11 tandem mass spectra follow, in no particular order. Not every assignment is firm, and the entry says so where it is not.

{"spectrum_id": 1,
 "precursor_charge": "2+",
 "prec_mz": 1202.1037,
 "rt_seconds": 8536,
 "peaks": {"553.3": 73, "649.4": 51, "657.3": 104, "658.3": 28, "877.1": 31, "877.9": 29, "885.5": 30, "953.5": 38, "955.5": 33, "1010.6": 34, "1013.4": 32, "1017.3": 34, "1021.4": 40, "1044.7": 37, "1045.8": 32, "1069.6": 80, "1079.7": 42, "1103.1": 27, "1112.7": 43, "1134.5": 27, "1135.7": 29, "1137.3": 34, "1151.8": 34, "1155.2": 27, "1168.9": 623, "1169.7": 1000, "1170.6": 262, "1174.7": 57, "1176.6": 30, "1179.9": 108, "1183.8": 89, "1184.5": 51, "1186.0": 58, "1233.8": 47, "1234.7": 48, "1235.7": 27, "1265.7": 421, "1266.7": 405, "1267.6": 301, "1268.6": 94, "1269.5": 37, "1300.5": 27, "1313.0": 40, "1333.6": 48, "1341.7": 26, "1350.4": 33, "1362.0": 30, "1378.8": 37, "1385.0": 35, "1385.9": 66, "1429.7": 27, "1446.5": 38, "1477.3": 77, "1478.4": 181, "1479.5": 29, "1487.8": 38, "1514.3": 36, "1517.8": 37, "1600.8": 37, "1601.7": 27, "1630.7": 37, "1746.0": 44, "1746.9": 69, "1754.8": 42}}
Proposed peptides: {"(+229.16)-AGSEVEWTEDLALDLGPQSR as its M+1 isotope": "tentative"}
Precursor neutral mass: 2402.193 Da (M+1 peak)
Ion assignments:
657.3	y6
658.3	y6 isotope
885.5	y8
1069.6	y10
1333.6	b10
1517.8	b12
1600.8	y14
1601.7	y14 isotope
1630.7	b13
1746.0	b14

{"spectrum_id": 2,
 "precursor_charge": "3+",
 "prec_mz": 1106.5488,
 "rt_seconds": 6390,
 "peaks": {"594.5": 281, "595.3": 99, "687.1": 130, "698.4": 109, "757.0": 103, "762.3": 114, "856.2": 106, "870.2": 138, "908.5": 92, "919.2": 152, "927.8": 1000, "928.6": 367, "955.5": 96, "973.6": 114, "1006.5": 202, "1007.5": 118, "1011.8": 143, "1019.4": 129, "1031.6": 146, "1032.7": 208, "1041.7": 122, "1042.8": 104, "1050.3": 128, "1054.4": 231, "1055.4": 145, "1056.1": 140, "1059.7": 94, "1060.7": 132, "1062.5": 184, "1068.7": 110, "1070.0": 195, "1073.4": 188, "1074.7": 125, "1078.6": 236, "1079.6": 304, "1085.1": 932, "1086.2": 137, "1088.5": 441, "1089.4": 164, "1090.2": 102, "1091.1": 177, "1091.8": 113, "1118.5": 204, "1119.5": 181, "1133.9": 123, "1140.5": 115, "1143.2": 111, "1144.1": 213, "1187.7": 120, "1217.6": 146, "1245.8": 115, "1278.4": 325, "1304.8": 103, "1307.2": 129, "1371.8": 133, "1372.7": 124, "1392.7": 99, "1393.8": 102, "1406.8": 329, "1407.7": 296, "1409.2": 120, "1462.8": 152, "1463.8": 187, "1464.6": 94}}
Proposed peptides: {"(+229.16)-RTLNAEGTDALGPNVDGTSVSPGDTEPM(+15.99)IR as its M+2 isotope": "leaning", "(+229.16)-RTLN(+0.98)AEGTDALGPNVDGTSVSPGDTEPM(+15.99)IR as its M+1 isotope": "doubtful"}
A deamidated peptide is hard to tell from a heavier isotope of the unmodified one.
Precursor neutral mass: 3316.625 Da (M+2 peak)
Ion assignments (best match):
594.5	b9^2
762.3	y6
870.2	b15^2
927.8	b16^2
1006.5	b18^2
1031.6	y9
1050.3	b19^2
1118.5	y10
1119.5	y10 isotope
1143.2	b21^2
1187.7	b9
1217.6	y11
1304.8	y12
1371.8	b11
1372.7	b11 isotope
1392.7	b26^2
1462.8	y14

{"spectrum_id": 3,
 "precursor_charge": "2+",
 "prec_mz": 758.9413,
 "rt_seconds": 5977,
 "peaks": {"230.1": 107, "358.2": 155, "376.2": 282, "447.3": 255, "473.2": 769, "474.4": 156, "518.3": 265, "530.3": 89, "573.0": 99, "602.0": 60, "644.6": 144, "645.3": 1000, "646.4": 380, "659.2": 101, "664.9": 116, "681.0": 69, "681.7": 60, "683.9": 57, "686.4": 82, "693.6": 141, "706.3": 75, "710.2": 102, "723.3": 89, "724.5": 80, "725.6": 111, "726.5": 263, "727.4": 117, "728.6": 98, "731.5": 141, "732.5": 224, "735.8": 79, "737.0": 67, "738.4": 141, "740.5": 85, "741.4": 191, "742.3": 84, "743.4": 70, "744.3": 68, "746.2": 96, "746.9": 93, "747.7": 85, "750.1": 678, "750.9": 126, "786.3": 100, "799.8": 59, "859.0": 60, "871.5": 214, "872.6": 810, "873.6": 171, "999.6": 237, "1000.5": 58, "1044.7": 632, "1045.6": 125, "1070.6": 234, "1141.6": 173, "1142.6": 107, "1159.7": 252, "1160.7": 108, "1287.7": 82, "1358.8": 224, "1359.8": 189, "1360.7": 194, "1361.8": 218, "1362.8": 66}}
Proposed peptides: {"(+229.16)-QN(+0.98)GDLLQAAK(+229.16)": "confident"}
Backbone bonds with an ion: 8 of 9
Precursor neutral mass: 1515.868 Da
Ion assignments:
358.2	b1
376.2	y1
447.3	y2
473.2	b2
474.4	b2 isotope
518.3	y3
530.3	b3
645.3	b4
646.4	y4
741.4	b5-NH3
742.3	b5-NH3 isotope
750.1	parent-H2O^2
871.5	b6
872.6	y6
873.6	y6 isotope
999.6	b7
1000.5	b7 isotope
1044.7	y8
1045.6	y8 isotope
1070.6	b8
1141.6	b9
1159.7	y9
1160.7	y9 isotope

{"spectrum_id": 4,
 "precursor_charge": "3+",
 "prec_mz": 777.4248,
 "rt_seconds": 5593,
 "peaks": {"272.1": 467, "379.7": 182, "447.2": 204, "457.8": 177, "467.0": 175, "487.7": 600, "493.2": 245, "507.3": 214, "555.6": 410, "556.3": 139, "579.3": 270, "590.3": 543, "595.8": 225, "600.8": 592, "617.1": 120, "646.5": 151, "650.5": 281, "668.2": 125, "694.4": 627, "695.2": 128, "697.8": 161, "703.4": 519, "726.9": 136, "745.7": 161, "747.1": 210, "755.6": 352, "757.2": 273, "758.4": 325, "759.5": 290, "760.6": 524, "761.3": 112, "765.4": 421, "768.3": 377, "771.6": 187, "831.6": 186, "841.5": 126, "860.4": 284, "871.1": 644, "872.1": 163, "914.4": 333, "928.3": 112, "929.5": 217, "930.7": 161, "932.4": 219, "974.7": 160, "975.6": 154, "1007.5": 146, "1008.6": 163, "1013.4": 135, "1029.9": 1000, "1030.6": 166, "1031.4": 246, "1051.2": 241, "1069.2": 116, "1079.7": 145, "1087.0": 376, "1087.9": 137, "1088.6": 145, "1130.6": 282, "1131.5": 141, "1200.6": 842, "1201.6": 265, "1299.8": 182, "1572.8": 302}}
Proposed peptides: {"(+229.16)-STGDIAGTVVPETN(+0.98)K(+229.16)EPR": "confident"}
Backbone bonds with an ion: 10 of 17
Precursor neutral mass: 2329.253 Da
Ion assignments:
272.1	y2
379.7	y4^2
447.2	a3
467.0	y10^3 or b8^2
487.7	y6^2
507.3	b9-H2O^2
590.3	b4
600.8	y8^2
650.5	y9^2
703.4	b5
758.4	y4
771.6	parent-H2O^3
831.6	b7
871.1	y14^2
932.4	b8
1007.5	y17^2
1029.9	b16^2
1031.4	b9
1130.6	b10
1131.5	b10 isotope
1200.6	y8
1201.6	y8 isotope
1299.8	y9
1572.8	b14

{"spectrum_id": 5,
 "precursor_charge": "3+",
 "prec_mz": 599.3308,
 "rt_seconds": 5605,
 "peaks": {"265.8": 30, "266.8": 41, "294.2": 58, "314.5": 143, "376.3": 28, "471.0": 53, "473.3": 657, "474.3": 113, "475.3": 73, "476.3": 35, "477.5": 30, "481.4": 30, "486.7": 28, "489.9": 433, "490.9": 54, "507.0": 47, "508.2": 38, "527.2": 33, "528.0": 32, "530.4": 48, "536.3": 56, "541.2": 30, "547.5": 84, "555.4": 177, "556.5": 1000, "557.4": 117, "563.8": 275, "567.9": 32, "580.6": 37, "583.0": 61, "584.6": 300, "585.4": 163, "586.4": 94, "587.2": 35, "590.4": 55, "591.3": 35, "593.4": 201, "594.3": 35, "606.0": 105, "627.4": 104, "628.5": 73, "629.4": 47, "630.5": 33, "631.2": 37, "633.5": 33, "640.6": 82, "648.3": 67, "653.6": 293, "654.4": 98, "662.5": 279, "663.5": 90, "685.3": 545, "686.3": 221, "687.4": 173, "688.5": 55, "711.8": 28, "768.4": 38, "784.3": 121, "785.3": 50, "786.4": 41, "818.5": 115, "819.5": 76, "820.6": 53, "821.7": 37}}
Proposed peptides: {"(+229.16)-GEGPDVH(+57.02)MTLPK(+229.16)": "leaning"}
Precursor neutral mass: 1794.971 Da
Ion assignments:
376.3	y1
473.3	b3 or y2
489.9	b7^2
547.5	y7-H2O^2
555.4	b8^2
556.5	y7^2
586.4	y3
593.4	parent-H2O^3
606.0	b9^2
653.6	y9-H2O^2 or b10-H2O^2
662.5	y9^2 or b10^2
685.3	b5
686.3	b5 isotope
687.4	y4
688.5	y4 isotope
784.3	b6
785.3	b6 isotope
818.5	y5
819.5	y5 isotope

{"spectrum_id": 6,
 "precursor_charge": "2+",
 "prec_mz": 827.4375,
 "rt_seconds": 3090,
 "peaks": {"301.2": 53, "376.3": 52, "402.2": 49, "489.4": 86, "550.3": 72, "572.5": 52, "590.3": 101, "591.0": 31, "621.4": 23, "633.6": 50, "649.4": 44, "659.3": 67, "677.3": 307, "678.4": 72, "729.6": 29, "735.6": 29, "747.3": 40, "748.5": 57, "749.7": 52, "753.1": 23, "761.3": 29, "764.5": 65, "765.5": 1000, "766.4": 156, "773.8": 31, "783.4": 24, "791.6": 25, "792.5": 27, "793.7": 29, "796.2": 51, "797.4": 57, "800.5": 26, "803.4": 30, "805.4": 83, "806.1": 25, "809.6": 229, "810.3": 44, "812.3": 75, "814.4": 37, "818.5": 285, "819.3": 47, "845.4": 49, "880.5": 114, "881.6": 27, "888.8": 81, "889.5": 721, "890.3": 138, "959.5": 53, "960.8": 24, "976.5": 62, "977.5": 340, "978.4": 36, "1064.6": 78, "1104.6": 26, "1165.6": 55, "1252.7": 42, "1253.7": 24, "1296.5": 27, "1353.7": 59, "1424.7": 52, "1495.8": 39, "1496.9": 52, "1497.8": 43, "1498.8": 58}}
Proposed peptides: {"(+229.16)-ATSTSPN(+0.98)SQSSK(+229.16)": "confident"}
Backbone bonds with an ion: 10 of 11
Precursor neutral mass: 1652.860 Da
Ion assignments:
301.2	b1
376.3	y1
402.2	b2
489.4	b3
550.3	y3
572.5	b4-H2O
590.3	b4
649.4	a5
659.3	b5-H2O
677.3	b5
678.4	y4
747.3	y5-H2O
765.5	y5
766.4	y5 isotope
818.5	parent-H2O^2
880.5	y6
881.6	y6 isotope
889.5	b7
890.3	b7 isotope
976.5	b8
977.5	y7
978.4	y7 isotope
1064.6	y8
1104.6	b9
1165.6	y9
1252.7	y10
1253.7	y10 isotope
1353.7	y11

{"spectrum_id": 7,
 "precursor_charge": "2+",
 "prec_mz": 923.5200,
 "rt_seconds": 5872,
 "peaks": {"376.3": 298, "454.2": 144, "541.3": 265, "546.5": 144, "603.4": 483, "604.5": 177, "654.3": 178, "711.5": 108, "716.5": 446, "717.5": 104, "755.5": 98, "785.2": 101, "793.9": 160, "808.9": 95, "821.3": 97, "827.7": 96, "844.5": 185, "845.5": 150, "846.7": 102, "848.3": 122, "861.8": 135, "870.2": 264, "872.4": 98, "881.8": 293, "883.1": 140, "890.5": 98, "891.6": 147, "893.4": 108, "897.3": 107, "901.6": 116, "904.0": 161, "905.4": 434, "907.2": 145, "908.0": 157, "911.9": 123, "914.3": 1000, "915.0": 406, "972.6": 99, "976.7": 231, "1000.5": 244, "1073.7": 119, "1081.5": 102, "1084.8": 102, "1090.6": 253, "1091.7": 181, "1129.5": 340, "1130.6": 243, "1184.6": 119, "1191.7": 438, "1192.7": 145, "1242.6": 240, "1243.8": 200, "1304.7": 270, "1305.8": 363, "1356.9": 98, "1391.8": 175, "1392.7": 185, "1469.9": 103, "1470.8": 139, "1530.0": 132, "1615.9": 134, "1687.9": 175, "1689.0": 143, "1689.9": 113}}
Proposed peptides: {"(+229.16)-SHSITNMEIGGLK(+229.16) as its M+1 isotope": "confident"}
Backbone bonds with an ion: 10 of 12
Precursor neutral mass: 1845.025 Da (M+1 peak)
Ion assignments:
376.3	y1
454.2	b2
541.3	b3
546.5	y3
603.4	y4
604.5	y4 isotope
654.3	b4
716.5	y5
717.5	y5 isotope
755.5	b5
845.5	y6
846.7	y6 isotope
914.3	parent-H2O^2
976.7	y7
1000.5	b7
1090.6	y8
1091.7	y8 isotope
1129.5	b8
1130.6	b8 isotope
1191.7	y9
1192.7	y9 isotope
1242.6	b9
1243.8	b9 isotope
1304.7	y10
1391.8	y11
1392.7	y11 isotope
1469.9	b12

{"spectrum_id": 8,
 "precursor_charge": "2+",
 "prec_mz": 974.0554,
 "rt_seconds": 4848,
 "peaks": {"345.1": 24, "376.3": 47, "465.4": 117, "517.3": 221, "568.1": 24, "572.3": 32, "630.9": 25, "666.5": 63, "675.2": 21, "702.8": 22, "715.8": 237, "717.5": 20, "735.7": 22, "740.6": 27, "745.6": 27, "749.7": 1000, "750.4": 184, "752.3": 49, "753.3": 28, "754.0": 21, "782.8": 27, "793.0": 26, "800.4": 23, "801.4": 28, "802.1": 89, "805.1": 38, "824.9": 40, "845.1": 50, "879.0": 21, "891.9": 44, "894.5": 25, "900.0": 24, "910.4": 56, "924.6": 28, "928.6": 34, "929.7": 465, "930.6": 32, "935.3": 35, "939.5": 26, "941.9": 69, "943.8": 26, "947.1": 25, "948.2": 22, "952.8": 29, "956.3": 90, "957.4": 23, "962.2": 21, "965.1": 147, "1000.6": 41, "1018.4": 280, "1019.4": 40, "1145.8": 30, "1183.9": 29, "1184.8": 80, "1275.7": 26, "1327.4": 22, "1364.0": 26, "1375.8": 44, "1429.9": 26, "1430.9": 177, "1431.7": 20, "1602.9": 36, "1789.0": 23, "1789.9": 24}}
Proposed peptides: {"(+229.16)-DGN(+0.98)GEVTDK(+229.16)PVK(+229.16)": "confident"}
Backbone bonds with an ion: 6 of 11
Precursor neutral mass: 1946.096 Da
Ion assignments:
345.1	b1
376.3	y1
517.3	b3
572.3	y3
715.8	y9^2
802.1	y11^2
929.7	y4
930.6	y4 isotope
965.1	parent-H2O^2
1000.6	b8-H2O
1018.4	b8
1019.4	b8 isotope
1145.8	y6
1375.8	b9
1430.9	y9
1602.9	y11

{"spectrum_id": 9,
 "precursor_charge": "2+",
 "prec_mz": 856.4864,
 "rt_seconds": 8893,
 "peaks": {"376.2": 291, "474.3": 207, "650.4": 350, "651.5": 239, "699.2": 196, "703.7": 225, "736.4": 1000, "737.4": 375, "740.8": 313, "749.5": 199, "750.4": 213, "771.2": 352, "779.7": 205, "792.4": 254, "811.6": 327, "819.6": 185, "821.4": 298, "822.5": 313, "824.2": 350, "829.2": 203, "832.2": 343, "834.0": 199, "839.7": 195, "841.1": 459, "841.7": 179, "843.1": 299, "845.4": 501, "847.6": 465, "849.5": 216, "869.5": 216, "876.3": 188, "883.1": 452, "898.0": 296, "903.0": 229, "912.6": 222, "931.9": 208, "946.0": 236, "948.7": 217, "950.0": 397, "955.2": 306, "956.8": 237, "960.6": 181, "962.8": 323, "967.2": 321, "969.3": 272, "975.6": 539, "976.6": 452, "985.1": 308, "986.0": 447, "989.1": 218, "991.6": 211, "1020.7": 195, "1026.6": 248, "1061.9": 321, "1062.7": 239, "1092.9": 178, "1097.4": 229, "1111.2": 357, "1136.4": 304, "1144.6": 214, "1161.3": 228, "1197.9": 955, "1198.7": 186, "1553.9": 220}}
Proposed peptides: {"(+229.16)-MLFDLLVNC(+57.02)K(+229.16) as its M+1 isotope": "fairly confident"}
Backbone bonds with an ion: 6 of 9
Precursor neutral mass: 1710.958 Da (M+1 peak)
Ion assignments:
376.2	y1
474.3	b2
650.4	y3
736.4	b4
737.4	b4 isotope
749.5	y4
849.5	b5
975.6	y6

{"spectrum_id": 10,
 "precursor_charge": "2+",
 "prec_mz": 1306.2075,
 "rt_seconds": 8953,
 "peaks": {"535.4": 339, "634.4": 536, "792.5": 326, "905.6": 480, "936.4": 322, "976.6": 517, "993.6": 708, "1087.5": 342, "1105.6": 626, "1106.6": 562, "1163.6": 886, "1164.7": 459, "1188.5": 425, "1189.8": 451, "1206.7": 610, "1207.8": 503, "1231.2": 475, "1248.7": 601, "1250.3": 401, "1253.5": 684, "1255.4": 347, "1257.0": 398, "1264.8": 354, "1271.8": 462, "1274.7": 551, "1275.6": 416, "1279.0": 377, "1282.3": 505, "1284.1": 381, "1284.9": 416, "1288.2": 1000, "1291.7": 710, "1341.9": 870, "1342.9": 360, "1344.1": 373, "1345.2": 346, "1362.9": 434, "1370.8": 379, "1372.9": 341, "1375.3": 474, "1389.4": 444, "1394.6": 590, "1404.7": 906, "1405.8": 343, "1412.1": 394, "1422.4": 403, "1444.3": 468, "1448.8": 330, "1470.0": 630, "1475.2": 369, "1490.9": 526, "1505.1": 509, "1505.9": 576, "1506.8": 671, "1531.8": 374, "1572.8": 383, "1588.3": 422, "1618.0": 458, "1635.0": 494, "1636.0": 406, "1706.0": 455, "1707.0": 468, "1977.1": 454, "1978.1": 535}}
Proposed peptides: {"(+229.16)-SFAVGTLAETIQGLGAASAQFVSR as its M+1 isotope": "confident"}
Backbone bonds with an ion: 11 of 23
Precursor neutral mass: 2610.400 Da (M+1 peak)
Ion assignments:
535.4	b3
634.4	b4
792.5	b6
905.6	b7
936.4	y9
976.6	b8
993.6	y10
1105.6	b9
1163.6	y12
1164.7	y12 isotope
1206.7	b10
1207.8	b10 isotope
1291.7	y13
1404.7	y14
1405.8	y14 isotope
1505.9	y15
1506.8	y15 isotope
1618.0	b14
1635.0	y16
1636.0	y16 isotope
1706.0	y17
1707.0	y17 isotope
1977.1	y20
1978.1	y20 isotope

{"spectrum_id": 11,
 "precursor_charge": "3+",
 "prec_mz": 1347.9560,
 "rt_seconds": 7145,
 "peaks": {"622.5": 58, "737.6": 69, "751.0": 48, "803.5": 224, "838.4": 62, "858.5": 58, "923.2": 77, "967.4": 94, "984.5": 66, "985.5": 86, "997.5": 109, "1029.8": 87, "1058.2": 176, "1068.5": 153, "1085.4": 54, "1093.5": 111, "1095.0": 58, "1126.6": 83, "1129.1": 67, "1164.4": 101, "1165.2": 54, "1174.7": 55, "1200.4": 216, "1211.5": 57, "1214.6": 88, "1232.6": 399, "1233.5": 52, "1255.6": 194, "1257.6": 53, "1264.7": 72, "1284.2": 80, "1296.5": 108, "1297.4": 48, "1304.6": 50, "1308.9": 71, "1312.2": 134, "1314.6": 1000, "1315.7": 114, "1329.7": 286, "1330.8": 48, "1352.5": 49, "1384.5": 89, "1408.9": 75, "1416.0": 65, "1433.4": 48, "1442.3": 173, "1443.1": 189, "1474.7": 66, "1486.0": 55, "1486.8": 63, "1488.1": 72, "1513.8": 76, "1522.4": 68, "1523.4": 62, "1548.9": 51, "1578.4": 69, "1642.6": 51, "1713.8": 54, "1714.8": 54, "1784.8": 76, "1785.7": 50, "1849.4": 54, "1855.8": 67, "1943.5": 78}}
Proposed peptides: {"(+229.16)-DFGYGVEEEEEEAAAAGGGVGAGAGGGC(+57.02)GPGGADSSK(+229.16)PR as its M+1 isotope": "fairly confident"}
Backbone bonds with an ion: 14 of 38
Precursor neutral mass: 4040.846 Da (M+1 peak)
Ion assignments:
803.5	y5
923.2	y19^2
997.5	b7
1029.8	y22^2
1058.2	y23^2
1093.5	y24^2
1126.6	b8
1129.1	y25^2
1164.4	y26^2
1200.4	y27^2
1232.6	y38^3
1255.6	b9 or b25^2
1257.6	y11
1264.7	y28^2
1284.2	b26^2
1474.7	y13
1642.6	b12
1713.8	b13
1714.8	b13 isotope
1784.8	b14
1785.7	b14 isotope
1855.8	b15

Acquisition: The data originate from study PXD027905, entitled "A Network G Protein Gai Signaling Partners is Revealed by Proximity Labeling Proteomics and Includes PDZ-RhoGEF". This sample is of Homo sapiens origin. Proteins were cut into peptides with trypsin. Instrument and fragmentation method: Orbitrap Fusion, CID. Fragment tolerance: 0.5 m/z.